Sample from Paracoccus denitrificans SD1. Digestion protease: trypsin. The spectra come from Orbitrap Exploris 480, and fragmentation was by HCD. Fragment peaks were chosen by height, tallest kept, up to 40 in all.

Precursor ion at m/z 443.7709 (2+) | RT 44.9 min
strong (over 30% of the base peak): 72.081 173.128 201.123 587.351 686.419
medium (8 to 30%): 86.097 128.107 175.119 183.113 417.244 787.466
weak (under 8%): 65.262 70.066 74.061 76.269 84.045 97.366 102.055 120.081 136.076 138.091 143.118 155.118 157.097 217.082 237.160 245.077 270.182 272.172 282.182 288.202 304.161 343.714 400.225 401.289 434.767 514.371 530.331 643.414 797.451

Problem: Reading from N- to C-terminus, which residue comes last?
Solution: The residue is arginine (R).

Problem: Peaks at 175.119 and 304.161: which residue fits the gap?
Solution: The gap amounts to 129.042; the matching residue is glutamate (E) at residue mass 129.043.

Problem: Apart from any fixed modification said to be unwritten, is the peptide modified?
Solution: No, nothing to report.

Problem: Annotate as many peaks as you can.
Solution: 72.081 = V immonium, 74.061 = T immonium, 84.045 = E-H2O immonium, 86.097 = L/I immonium, 102.055 = E immonium, 157.097 = int VG, 173.128 = a2, 175.119 = y1, 183.113 = b2-H2O, 201.123 = b2, 270.182 = int VGL, 282.182 = b3-H2O, 304.161 = y2, 343.714 = y6^2, 417.244 = y3, 434.767 = p-H2O^2, 530.331 = y4, 587.351 = y5, 686.419 = y6, 787.466 = y7

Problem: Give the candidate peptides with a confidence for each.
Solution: VTVGLLER 0.99

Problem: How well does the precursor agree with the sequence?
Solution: Expected m/z 443.7715; deviation -1.3 ppm.

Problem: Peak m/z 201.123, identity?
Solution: The identity of the m/z 201.123 peak is b2: the first 2 residues (VT), charge 1+.